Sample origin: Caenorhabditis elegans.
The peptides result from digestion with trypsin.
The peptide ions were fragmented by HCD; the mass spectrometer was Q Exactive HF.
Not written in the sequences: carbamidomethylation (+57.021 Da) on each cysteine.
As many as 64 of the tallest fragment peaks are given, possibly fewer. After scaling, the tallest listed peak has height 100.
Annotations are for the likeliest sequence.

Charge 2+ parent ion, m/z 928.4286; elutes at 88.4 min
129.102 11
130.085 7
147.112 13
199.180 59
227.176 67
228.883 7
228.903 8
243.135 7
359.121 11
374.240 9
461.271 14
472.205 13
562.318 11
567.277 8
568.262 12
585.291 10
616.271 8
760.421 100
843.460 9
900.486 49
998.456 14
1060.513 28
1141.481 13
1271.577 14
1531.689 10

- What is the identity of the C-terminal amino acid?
  The residue is lysine (K).

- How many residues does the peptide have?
  Its length is 16 residues.

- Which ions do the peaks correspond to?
  147.112 y1 +K, 374.240 y3 +NL, 461.271 y4 +S, 562.318 y5 +T, 760.421 y7 +PT, 998.456 y9 +GT[Phospho], 1271.577 y11 +LC, 227.176 b2 +IL, 585.291 b5 +END, 129.102 y1-H2O, 130.085 y1-NH3, 843.460 y8-H3PO4, 900.486 y9-H3PO4, 1060.513 y10-H3PO4, 1141.481 y10-NH3, 1531.689 y14-H3PO4, 567.277 b5-H2O, 568.262 b5-NH3, 199.180 a2, 243.135 internal LE, 359.121 internal END, 472.205 internal LEND

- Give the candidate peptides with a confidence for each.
  - ILENDLCGT[Phospho]PTTSNLK [very high, 99%]

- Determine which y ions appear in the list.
  y1, y3, y4, y5, y7, y9 and y11.

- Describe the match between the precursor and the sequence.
  The m/z should be 928.4290 in theory, so the error is -0.4 ppm.